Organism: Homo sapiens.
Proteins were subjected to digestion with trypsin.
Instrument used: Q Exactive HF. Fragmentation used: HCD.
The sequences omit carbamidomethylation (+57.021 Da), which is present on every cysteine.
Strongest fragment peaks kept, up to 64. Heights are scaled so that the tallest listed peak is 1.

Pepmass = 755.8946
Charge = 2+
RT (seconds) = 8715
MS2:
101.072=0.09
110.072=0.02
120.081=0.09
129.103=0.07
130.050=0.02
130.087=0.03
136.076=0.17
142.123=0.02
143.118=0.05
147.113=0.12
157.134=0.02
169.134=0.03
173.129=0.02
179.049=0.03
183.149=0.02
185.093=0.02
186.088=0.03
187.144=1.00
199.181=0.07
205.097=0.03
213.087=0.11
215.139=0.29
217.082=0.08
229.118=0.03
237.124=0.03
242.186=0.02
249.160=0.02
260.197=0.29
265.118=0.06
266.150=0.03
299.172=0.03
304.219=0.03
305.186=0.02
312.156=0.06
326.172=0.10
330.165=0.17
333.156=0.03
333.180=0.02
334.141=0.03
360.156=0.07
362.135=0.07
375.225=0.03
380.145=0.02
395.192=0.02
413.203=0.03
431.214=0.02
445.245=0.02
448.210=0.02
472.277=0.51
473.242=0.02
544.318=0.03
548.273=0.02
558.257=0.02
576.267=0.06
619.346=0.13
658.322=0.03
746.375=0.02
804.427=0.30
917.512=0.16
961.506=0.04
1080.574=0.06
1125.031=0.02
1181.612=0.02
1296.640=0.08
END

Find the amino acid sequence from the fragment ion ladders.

The neutral mass is 1509.775 Da for the 2+ precursor at m/z 755.8946.

The y ions, taken from the C-terminus, build up from water plus a proton (19.018):
y1 147.113: +128.095 = K
y2 260.197: +113.084 = L/I
y3 375.225: +115.028 = D
y4 472.277: +97.052 = P
y5 619.346: +147.069 = F
y7 804.427: +185.081 = perhaps A + N, or G + Q (order unknown)
y8 917.512: +113.085 = L/I
y9 1080.574: +163.062 = Y
y10 1181.612: +101.038 = T
y11 1296.640: +115.028 = D
Last y ion to whole peptide (MH+): 214.14 = perhaps L/I + T (order unknown)

Here is the b series, read from the N-terminus and starting from a proton (1.007):
b2 215.139: +214.132 = perhaps L/I + T (order unknown)
b3 330.165: +115.026 = D
b4 431.214: +101.049 = T

That gives [214.132]DTYL[185.081]FPDLK; these steps do not settle the rest. L is written for L/I.

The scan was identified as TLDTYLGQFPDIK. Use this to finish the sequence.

TL accounts for the 214.132 gap (calc. 214.132).
GQ accounts for the 185.081 gap (calc. 185.080).
Whole peptide: calculated 1509.772 Da, measured 1509.775.

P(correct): 99%
Annotation: 101.072: Q immonium, 120.081: F immonium, 129.103: y_1-H2O, 130.087: y_1-NH3, 136.076: Y immonium, 147.113: y_1, 185.093: internal PD-CO, 186.088: internal GQ, 187.144: a_2, 213.087: internal PD, 215.139: b_2, 217.082: internal DT, 229.118: internal LD, 237.124: internal TY-CO, 242.186: y_2-H2O, 260.197: y_2, 265.118: internal TY, 299.172: internal LGQ, 312.156: b_3-H2O, 326.172: internal PDI, 330.165: b_3, 333.156: internal GQF, 360.156: internal FPD, 362.135: internal DTY-H2O, 375.225: y_3, 380.145: internal DTY, 413.203: b_4-H2O, 431.214: b_4, 472.277: y_4, 473.242: internal FPDI, 576.267: b_5-H2O, 619.346: y_5, 746.375: b_7-H2O, 804.427: y_7, 917.512: y_8, 1080.574: y_9, 1181.612: y_10, 1296.640: y_11